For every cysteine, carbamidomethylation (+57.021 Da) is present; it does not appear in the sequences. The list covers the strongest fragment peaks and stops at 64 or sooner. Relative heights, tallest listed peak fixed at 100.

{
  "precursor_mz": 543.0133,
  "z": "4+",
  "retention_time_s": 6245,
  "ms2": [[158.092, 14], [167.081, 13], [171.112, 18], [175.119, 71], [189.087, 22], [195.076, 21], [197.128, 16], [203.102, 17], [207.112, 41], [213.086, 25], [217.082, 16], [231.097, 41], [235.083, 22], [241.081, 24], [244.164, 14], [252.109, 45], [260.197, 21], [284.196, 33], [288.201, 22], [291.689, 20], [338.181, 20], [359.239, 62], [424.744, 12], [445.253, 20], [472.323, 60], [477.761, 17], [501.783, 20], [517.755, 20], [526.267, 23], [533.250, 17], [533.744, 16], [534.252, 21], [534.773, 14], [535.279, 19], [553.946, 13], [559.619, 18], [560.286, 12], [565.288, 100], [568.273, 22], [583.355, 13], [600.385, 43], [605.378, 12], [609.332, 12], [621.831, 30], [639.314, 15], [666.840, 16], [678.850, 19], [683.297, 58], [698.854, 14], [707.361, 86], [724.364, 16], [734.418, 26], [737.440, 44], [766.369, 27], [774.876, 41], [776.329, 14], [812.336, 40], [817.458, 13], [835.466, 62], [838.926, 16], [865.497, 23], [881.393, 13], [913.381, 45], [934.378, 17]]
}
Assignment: EESFKTDDTNHQHQLALR
Estimated probability: 0.99
Modified residues: none; Formula: C91H141N29O33; Calculated monoisotopic mass: 2168.0247 Da; Error: -0.3 ppm; Explained intensity: 35%; Bond coverage: 12 of 17; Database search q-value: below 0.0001; From protein: Nucleoplasmin (npm2b, B2CQD3); Precursor neutral mass: 2168.024 Da; Residues the ladder does not order: E1-F4, T6-D7, T9-N10
Fragment assignments: 175.119 = y1+, 288.201 = y2+, 359.239 = y3+, 472.323 = y4+, 600.385 = y5+, 737.440 = y6+, 865.497 = y7+, 501.783 = y8++, 609.332 = y10++, 666.840 = y11++, 774.876 = y13++, 838.926 = y14++, 559.619 = y14+++, 158.092 = y1-NH3+, 583.355 = y5-NH3+, 424.744 = y7-NH3++, 766.369 = y13-NH3++, 241.081 = b2-H2O+, 934.378 = b8-H2O+, 776.329 = b13-H2O++, 231.097 = a2+

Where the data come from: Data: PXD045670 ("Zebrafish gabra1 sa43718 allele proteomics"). In terms of species, the sample is from Danio rerio. The sample: material: whole brain homogenate. Cleavage enzyme: trypsin. Run on Q Exactive.